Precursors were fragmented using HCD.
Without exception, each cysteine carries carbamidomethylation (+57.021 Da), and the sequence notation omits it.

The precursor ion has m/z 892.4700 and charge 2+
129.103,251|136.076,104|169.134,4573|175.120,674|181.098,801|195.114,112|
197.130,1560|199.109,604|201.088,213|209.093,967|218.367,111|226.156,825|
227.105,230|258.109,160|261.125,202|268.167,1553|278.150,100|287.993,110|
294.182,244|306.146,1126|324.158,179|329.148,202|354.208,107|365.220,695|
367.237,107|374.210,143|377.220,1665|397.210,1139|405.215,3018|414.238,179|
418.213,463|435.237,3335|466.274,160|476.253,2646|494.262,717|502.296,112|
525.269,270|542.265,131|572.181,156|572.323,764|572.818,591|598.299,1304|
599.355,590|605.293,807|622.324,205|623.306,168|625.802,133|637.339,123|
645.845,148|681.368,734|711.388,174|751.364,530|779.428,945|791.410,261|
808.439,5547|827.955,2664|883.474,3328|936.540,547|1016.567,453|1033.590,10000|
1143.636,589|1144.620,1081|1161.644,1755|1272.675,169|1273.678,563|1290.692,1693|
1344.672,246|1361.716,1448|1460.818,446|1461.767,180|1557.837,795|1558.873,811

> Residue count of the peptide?
15 amino acid residues.

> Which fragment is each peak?
y1 +R at 175.120 | y3 +PY at 435.237 | y4 +Y at 598.299 | y5 +L at 711.388 | y6 +P at 808.439 | y7 +K at 936.540 | y8 +P at 1033.590 | y9 +Q at 1161.644 | y10 +E at 1290.692 | y10^2+ at 645.845 | y11 +A at 1361.716 | y11^2+ at 681.368 | y12 +V at 1460.818 | y13 +P at 1557.837 | y13^2+ at 779.428 | y14^2+ +P at 827.955 | b2 +EP at 227.105 | b3 +P at 324.158 | b5 +VA at 494.262 | b6 +E at 623.306 | b7 +Q at 751.364 | y3-NH3 at 418.213 | y6-NH3 at 791.410 | y8-NH3 at 1016.567 | y9-NH3 at 1144.620 | y9-NH3^2+ at 572.818 | y10-H2O at 1272.675 | y10-NH3 at 1273.678 | y10-NH3^2+ at 637.339 | b2-H2O at 209.093 | b3-H2O at 306.146 | b4-H2O at 405.215 | b5-H2O at 476.253 | b6-H2O at 605.293 | a2 at 199.109 | precursor-H2O^2+ at 883.474 | internal-PV-CO at 169.134 | internal-PP at 195.114 | internal-PV at 197.130 | internal-AE at 201.088 | internal-PK at 226.156 | internal-EQ at 258.109 | internal-YP at 261.125 | internal-PVA at 268.167 | internal-PPV at 294.182 | internal-AEQ at 329.148 | internal-PPVA at 365.220 | internal-PLY at 374.210 | internal-PVAE at 397.210 | internal-PVAEQ at 525.269 | internal-PKPLY at 599.355 | internal-PPVAEQ at 622.324 | immonium Y at 136.076

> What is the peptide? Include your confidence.
EPPVAEQPKPLYPYR
Confidence in the match: 0.90
Other possibilities: nothing close